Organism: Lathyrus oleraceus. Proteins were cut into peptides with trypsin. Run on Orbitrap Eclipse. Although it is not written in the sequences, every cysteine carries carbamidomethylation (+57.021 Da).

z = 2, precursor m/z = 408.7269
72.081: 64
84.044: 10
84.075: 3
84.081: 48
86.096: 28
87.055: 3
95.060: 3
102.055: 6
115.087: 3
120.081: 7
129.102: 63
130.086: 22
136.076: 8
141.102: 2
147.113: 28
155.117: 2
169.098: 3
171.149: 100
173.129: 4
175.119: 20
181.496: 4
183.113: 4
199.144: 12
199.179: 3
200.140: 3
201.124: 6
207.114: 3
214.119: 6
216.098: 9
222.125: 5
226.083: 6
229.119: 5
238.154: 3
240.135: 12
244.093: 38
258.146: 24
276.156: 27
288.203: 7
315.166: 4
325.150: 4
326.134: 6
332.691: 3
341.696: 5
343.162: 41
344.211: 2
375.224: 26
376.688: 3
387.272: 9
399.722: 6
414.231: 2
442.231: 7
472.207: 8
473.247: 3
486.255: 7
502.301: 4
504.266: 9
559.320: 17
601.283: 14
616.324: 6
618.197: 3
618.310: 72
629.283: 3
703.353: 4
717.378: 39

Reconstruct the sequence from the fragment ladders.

Charge 2+ and m/z 408.7269 put the neutral mass of the precursor at 815.439 Da.

With water plus a proton (19.018) as the starting point, the y ladder from the C-terminus reads:
y1 147.113: +128.095 = K
y2 276.156: +129.043 = E
y3 375.224: +99.068 = V
y4 504.266: +129.042 = E
y5 618.310: +114.044 = N
y6 717.378: +99.068 = V
Delta mass, final y ion to intact peptide (MH+): 99.07 = V

Series: b; read from: N-terminus; start: a proton (1.007):
b2 199.144: +198.137 = a gap consistent with V + V
b4 442.231: +243.087 = perhaps D + Q, or E + N, or G + W (order unknown)
Between the last b ion and the whole peptide (MH+ - H2O): 356.20 = a gap (residues unknown)

The peptide VVNEVEK is the match, with a theoretical mass of 815.439 Da.

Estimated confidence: 99%
Marked peaks: 147.113 y1 | 276.156 y2 | 375.224 y3 | 504.266 y4 | 618.310 y5 | 717.378 y6 | 199.144 b2 | 442.231 b4 | 129.102 y1-H2O | 130.086 y1-NH3 | 258.146 y2-H2O | 486.255 y4-H2O | 601.283 y5-NH3 | 171.149 a2 | 399.722 prec-H2O++ | 201.124 internal-EV-CO | 214.119 internal-VN | 216.098 internal-NE-CO | 226.083 internal-NE-H2O | 229.119 internal-EV | 244.093 internal-NE | 325.150 internal-VNE-H2O | 343.162 internal-VNE | 472.207 internal-NEVE | 72.081 imm(V) | 84.044 imm(E-H2O) | 84.081 imm(K-NH3) | 87.055 imm(N) | 102.055 imm(E)